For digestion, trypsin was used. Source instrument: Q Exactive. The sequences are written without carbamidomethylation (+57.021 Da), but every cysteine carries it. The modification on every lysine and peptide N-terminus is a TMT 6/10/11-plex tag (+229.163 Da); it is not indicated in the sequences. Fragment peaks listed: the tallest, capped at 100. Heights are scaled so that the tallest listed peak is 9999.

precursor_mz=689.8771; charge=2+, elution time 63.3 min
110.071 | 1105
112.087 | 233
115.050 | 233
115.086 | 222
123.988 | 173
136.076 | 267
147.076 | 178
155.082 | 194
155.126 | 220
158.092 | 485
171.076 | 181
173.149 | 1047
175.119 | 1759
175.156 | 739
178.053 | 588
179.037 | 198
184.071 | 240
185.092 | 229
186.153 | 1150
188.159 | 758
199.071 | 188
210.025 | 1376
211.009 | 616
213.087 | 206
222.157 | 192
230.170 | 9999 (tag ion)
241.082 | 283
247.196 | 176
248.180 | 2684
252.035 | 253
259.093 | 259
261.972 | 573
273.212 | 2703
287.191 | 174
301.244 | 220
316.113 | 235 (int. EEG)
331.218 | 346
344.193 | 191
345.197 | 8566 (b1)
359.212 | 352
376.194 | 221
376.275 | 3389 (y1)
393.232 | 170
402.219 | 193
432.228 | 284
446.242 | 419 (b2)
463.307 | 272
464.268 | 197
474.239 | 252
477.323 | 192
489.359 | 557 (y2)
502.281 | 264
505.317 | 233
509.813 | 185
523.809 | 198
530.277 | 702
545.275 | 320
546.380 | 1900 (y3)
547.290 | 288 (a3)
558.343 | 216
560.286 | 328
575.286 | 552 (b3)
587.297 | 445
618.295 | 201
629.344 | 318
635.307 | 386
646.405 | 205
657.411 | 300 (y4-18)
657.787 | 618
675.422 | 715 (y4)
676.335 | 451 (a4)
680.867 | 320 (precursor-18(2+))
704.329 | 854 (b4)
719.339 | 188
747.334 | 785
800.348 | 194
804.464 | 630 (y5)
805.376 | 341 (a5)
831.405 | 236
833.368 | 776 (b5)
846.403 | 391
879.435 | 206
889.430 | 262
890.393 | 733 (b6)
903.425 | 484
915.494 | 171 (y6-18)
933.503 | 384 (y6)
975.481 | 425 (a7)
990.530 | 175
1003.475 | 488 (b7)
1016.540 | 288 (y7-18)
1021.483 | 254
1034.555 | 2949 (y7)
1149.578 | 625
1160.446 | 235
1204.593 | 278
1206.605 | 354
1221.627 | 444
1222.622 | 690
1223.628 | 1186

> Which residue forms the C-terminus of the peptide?
Lysine, written K.

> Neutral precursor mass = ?
In daltons, 1377.740, from (m/z − 1.00728) × 2.

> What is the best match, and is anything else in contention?
N[Deamidated]TEEEGLK
Chance of being right: 0.99

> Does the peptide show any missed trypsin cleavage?
None present.

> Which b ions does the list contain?
b1, b2, b3, b4, b5, b6 and b7.